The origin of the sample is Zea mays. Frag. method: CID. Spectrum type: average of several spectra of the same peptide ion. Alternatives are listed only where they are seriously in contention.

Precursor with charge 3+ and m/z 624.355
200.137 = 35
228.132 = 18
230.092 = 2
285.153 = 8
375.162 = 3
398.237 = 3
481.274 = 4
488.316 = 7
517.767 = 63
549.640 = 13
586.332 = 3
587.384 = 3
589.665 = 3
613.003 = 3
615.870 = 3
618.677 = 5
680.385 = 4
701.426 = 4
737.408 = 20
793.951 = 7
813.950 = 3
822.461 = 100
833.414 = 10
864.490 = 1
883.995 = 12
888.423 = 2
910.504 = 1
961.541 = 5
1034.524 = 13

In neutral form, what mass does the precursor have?
The calculation (m/z − 1.00728) × 3 returns 1870.043 Da.

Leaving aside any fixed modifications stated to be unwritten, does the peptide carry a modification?
No, none.

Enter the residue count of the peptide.
Residue count: 16.

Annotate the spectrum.
200.137 a2, 228.132 b2, 285.153 b3, 375.162 int. PYN, 398.237 b4, 481.274 y8++, 488.316 y4, 586.332 y15+++, 587.384 y5, 615.870 y10++, 618.677 parent-NH3+++, 680.385 y11++, 701.426 y6, 737.408 y12++, 793.951 y13++, 813.950 y14-NH3++, 822.461 y14++, 864.490 y7, 910.504 b8, 961.541 y8

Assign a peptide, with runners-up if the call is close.
NIGINERLPYNVSLIR, probability 0.99